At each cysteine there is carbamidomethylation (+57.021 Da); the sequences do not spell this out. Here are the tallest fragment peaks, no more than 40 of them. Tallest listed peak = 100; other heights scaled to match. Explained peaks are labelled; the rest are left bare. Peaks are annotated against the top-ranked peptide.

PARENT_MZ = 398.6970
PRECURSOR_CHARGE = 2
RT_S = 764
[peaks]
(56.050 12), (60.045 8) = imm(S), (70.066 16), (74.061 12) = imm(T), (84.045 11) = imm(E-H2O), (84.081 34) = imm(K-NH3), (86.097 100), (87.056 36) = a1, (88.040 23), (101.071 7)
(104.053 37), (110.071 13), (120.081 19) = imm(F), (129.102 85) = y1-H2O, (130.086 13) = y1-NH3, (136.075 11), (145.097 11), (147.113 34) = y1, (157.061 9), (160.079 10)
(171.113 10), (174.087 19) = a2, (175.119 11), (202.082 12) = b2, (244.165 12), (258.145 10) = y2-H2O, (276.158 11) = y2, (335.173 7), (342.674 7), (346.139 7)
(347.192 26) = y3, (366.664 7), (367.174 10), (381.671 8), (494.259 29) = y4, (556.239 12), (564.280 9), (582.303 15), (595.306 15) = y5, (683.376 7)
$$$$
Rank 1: NSTFAEK
Posterior probability: 0.99
Molecular formula: C34H53N9O13
Mass error: +4.0 ppm
Bonds covered: 5 of 6
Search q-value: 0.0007
From protein: transketolase (100115215, A0A7M7G1J0)
Protein's organism: Nasonia vitripennis

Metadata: Organism(s): Nasonia vitripennis. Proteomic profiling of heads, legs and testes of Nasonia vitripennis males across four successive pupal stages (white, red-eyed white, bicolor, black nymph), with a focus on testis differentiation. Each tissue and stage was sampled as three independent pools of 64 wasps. Protease for the digest: trypsin. Data acquired on Q Exactive HF.